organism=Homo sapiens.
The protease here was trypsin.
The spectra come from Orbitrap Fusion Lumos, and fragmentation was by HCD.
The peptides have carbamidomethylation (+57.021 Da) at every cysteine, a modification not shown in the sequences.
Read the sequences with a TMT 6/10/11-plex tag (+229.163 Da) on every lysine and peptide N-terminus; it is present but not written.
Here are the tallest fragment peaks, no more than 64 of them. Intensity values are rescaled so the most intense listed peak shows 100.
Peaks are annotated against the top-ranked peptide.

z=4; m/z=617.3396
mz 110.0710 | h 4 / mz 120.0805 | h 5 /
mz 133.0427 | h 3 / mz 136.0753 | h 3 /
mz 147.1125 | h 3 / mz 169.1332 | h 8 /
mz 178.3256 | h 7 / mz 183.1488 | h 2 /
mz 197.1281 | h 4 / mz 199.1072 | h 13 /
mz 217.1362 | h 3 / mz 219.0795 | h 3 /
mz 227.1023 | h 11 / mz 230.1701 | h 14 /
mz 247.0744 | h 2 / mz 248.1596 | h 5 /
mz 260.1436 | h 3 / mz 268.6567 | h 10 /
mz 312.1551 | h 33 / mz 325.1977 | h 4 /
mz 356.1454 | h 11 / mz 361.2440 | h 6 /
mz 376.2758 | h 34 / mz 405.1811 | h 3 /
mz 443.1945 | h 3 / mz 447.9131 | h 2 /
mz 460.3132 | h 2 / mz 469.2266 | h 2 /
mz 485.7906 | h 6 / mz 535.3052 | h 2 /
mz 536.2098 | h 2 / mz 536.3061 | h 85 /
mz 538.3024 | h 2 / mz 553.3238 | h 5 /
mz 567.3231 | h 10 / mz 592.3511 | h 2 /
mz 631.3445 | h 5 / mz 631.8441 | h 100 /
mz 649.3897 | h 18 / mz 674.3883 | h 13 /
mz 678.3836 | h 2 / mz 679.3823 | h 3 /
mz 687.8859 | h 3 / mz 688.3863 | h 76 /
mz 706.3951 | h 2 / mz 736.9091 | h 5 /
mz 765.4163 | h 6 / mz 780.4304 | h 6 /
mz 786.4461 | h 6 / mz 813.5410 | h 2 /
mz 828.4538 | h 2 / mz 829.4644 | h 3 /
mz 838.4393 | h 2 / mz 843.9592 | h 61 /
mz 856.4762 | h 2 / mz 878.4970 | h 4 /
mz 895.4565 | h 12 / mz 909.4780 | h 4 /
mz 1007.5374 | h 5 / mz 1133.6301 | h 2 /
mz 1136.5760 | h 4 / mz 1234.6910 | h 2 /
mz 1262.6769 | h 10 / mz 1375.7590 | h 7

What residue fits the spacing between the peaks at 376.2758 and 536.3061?
Observed difference: 160.0303. Matching residue: cysteine (C) with carbamidomethylation. Residue mass: 160.0306.

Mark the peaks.
133.0427 (imm C(cam)); 136.0753 (imm Y); 169.1332 (int PV-CO); 197.1281 (int PV); 219.0795 (int DM-CO); 230.1701 (tag ion); 247.0744 (int DM); 260.1436 (y(2)-NH3 2+); 268.6567 (y(2) 2+); 312.1551 (int PVD); 325.1977 (y(3) 2+); 376.2758 (y(1)); 443.1945 (int PVDM); 485.7906 (b(4) 2+); 536.3061 (y(2)); 567.3231 (b(5) 2+); 631.8441 (b(6) 2+); 649.3897 (y(3)); 679.3823 (b(7)-H2O 2+); 688.3863 (b(7) 2+); 736.9091 (b(8) 2+); 780.4304 (y(4)); 786.4461 (b(9) 2+); 843.9592 (b(10) 2+); 895.4565 (y(5)); 909.4780 (b(11) 2+); 1133.6301 (b(5)); 1234.6910 (a(6)); 1262.6769 (b(6)); 1375.7590 (b(7))

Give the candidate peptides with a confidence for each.
YKYGYEIPVDMLCK
Certainty: secure